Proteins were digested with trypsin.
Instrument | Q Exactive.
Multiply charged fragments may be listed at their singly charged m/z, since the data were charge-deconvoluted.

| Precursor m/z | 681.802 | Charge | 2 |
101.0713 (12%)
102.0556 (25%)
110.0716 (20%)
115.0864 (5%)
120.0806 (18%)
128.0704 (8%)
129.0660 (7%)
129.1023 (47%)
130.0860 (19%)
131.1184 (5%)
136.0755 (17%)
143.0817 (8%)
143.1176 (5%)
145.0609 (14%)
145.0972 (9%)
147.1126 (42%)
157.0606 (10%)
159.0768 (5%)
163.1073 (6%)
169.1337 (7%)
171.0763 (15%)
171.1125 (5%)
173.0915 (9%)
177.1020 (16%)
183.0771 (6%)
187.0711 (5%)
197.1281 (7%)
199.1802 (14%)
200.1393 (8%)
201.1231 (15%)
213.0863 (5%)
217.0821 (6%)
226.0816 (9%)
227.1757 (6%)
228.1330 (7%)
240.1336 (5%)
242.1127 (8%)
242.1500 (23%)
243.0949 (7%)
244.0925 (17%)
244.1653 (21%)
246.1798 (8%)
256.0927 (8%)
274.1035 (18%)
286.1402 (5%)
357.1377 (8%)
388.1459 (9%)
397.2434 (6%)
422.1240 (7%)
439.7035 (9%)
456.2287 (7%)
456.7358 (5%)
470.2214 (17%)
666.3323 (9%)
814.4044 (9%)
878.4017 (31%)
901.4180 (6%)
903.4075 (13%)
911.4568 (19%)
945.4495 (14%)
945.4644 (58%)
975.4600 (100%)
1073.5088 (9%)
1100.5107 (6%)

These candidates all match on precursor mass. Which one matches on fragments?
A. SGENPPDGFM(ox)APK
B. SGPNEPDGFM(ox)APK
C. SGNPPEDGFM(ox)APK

A, sequence SGENPPDGFM(ox)APK. Number of matched b and y ions: 9 for A, 7 for B and 4 for C.

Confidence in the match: firm
Fragment matches:
ion	m/z
y9	975.4600
y1-H2O	129.1023
y1	147.1126
y8	878.4017
E immonium	102.0556
y2	244.1653
y9-CH4SO	911.4568
y1-NH3	130.0860
F immonium	120.0806
b3	274.1035
b2	145.0609
y8(2+)	439.7035
b4	388.1459
y6	666.3323
y8-CH4SO	814.4044
b3-H2O	256.0927